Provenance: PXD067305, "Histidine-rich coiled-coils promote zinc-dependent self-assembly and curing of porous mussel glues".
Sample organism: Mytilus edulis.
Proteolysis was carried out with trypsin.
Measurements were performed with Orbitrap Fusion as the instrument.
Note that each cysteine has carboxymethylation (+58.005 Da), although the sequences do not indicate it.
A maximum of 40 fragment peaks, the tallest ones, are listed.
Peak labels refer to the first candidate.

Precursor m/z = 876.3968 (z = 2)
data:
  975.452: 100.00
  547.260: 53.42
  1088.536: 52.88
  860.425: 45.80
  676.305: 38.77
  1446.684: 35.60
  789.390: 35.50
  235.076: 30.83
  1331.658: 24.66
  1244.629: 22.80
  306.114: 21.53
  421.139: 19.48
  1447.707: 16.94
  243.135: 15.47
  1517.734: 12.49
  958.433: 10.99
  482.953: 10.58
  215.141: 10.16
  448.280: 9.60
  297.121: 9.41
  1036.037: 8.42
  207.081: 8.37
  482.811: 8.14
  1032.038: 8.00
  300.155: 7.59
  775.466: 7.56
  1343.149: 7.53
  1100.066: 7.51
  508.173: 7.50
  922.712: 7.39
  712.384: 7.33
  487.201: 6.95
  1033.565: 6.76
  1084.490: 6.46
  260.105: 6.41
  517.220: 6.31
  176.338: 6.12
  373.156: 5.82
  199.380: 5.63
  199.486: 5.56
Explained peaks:
547.26,y5
676.31,y6 +E
789.39,y7 +L
860.43,y8 +A
975.45,y9 +D
1088.54,y10 +I
1244.63,y11 +K[Formyl]
1331.66,y12 +S
1446.68,y13 +D
1517.73,y14 +A
235.08,b2 +M[Oxidation]S
306.11,b3 +A
421.14,b4 +D
508.17,b5 +S
958.43,y9-NH3
207.08,a2
215.14,internal LE-CO
243.14,internal LE
300.16,internal IDA
Proposed sequence: M[Oxidation]SADSK[Formyl]IDALEGSNNR, strong, 90%
Mods: oxidation on M1 and formylation on K6
Elemental formula: C68H114N22O30S
Calculated mass: 1750.7792 Da
Mass error: -0.1 ppm
Share of listed intensity explained: 77%
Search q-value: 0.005
Precursor neutral mass: 1750.779 Da
Residues the ladder does not order: M1-S2, G12-R16